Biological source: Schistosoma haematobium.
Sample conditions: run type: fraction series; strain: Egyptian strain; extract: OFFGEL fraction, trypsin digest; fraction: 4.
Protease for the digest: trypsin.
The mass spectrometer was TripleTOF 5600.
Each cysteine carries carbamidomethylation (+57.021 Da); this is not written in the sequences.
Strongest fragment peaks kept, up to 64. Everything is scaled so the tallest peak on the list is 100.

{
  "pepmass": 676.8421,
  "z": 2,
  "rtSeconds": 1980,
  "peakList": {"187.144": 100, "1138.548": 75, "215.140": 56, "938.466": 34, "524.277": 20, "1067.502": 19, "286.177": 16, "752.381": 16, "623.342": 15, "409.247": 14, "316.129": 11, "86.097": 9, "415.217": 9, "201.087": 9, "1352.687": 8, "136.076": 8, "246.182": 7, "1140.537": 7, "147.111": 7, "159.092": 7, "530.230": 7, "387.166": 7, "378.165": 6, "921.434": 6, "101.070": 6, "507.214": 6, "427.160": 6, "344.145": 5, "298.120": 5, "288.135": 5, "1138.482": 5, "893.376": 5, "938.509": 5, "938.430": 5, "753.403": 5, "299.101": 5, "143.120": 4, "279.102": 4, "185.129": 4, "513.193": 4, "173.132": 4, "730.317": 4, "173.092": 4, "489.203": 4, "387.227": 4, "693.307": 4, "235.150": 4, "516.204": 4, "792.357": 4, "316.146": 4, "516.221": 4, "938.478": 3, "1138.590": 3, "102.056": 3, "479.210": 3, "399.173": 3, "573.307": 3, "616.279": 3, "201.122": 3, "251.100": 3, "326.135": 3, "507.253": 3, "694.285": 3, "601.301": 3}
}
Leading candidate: TLAEWEVDYVK
Chance of being right: 99%
Modified residues: none; Chemical formula: C63H93N13O20; Error: +2.7 ppm; Matched intensity: 83%; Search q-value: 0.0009; Observed mass: 1351.670 Da
Fragment assignments: 86.10 [L/I immonium], 102.06 [E immonium], 136.08 [Y immonium], 147.11 [y1], 159.09 [W immonium], 173.09 [internal AE-CO], 185.13 [internal LA], 187.14 [a2], 201.09 [internal AE], 215.14 [b2], 246.18 [y2], 251.10 [internal DY-CO], 279.10 [internal DY], 286.18 [b3], 288.14 [internal EW-CO], 298.12 [internal EW-H2O], 316.13 [internal EW], 326.14 [internal EVD-H2O], 344.15 [internal EVD], 378.17 [internal VDY], 387.17 [internal AEW], 387.23 [a4], 409.25 [y3], 415.22 [b4], 507.21 [internal EVDY], 507.25 [y4-NH3], 516.20 [internal AEWE], 524.28 [y4], 530.23 [internal WEVD], 573.31 [a5], 601.30 [b5], 623.34 [y5], 752.38 [y6], 921.43 [y7-NH3], 938.47 [y7], 1067.50 [y8], 1138.55 [y9], 1352.69 [precursor]